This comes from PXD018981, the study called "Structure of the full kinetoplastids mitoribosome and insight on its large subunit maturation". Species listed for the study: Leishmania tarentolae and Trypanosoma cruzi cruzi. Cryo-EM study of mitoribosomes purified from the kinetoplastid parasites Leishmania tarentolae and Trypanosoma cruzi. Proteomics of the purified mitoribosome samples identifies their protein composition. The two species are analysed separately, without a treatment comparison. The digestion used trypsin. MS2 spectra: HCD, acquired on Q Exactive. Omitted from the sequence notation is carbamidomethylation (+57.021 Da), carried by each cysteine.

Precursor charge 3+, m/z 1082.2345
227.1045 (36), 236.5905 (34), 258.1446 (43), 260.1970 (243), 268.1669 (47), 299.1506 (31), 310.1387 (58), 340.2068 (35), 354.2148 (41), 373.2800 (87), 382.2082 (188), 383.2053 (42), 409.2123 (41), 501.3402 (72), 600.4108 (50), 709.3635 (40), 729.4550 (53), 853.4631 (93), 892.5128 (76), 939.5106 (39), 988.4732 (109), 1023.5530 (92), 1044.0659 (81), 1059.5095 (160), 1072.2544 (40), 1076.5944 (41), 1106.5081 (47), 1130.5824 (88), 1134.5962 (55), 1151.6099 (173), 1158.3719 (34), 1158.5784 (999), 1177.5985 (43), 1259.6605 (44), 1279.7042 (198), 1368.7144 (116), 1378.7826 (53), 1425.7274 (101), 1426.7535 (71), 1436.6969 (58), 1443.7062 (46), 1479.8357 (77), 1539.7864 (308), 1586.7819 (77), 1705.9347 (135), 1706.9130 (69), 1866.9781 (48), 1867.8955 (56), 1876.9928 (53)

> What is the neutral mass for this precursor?
3243.682 Da, which is the difference m/z − 1.00728 multiplied by 3.

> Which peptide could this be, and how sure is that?
1. GGSSELDRSVAVPLGNPETVKQMYEVQILK	firm, 99%

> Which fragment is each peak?
227.1045 int. PE; 258.1446 int. SVA; 260.1970 y2; 268.1669 int. AVP; 373.2800 y3; 382.2082 int. PLGN; 501.3402 y4; 600.4108 y5; 729.4550 y6; 853.4631 y14^2; 892.5128 y7; 988.4732 b10; 1023.5530 y8; 1044.0659 y18^2; 1059.5095 b11; 1130.5824 a12; 1134.5962 y9-NH3; 1151.6099 y9; 1158.5784 b12; 1279.7042 y10; 1368.7144 b14; 1378.7826 y11; 1425.7274 b15; 1436.6969 b27^2; 1479.8357 y12; 1539.7864 b16; 1705.9347 y14; 1876.9928 y16

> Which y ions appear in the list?
y2, y3, y4, y5, y6, y7, y8, y9, y10, y11, y12, y14, y16 and y18.

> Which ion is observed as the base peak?
The peak at m/z 1158.5784 comes from b12, that is, the first 12 residues (GGSSELDRSVAV), charge 1+.